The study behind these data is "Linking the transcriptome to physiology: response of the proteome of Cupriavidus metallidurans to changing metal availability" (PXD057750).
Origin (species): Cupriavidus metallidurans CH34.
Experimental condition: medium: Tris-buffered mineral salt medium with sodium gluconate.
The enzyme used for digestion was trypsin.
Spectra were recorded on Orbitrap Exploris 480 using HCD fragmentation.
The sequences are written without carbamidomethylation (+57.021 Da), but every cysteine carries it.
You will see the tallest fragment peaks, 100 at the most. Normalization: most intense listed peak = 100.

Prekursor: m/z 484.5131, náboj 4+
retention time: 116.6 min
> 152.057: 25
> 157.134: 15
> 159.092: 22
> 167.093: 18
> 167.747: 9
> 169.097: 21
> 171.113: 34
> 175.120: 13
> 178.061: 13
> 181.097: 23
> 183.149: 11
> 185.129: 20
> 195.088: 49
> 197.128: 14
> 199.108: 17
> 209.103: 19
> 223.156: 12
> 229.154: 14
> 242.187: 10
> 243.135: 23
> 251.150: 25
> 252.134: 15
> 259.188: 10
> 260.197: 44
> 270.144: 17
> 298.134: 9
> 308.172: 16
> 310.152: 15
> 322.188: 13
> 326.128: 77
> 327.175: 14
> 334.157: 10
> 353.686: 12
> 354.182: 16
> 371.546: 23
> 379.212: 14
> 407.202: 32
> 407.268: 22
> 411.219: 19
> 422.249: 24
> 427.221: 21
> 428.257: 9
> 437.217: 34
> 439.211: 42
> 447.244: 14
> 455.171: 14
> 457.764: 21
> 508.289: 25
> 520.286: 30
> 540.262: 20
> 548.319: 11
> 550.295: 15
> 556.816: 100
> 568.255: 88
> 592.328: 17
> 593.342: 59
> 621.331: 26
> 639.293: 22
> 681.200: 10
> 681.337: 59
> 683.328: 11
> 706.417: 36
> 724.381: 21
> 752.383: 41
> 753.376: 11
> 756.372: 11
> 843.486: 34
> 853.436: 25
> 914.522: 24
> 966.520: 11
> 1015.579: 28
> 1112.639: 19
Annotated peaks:
m/z 260.197: y2+
m/z 407.268: y3+
m/z 593.342: y4+
m/z 706.417: y5+
m/z 843.486: y6+
m/z 422.249: y6++
m/z 914.522: y7+
m/z 457.764: y7++
m/z 1015.579: y8+
m/z 508.289: y8++
m/z 1112.639: y9+
m/z 556.816: y9++
m/z 371.546: y9+++
m/z 592.328: y10++
m/z 326.128: b3+
m/z 439.211: b4+
m/z 568.255: b5+
m/z 681.337: b6+
m/z 752.383: b7+
m/z 242.187: y2-H2O+
m/z 298.134: a3+
m/z 411.219: a4+
m/z 540.262: a5+
m/z 724.381: a7+
m/z 157.134: int LA-CO
m/z 167.093: int GH-CO
m/z 169.097: int AP
m/z 171.113: int PT-CO
m/z 181.097: int PT-H2O
m/z 185.129: int LA
m/z 195.088: int GH
m/z 199.108: int PT
m/z 209.103: int AH
m/z 223.156: int HI-CO
m/z 243.135: int IE
m/z 251.150: int HI
m/z 252.134: int APT-H2O
m/z 270.144: int APT
m/z 308.172: int GHI
m/z 310.152: int TAH
m/z 322.188: int AHI
m/z 334.157: int WF
m/z 407.202: int PTAH
m/z 437.217: int GHIE
m/z 520.286: int PTAHI
m/z 159.092: Imm-W
Proposed peptides:
#1 MGHIELAAPTAHIWFLK - high
PTMs: none | Theoretical neutral mass: 1934.0237 Da | Share of listed intensity explained: 78% | Bonds covered: 13 of 16 | Protein's organism: Cupriavidus metallidurans | Order taken from the database: M1-H3, L16-K17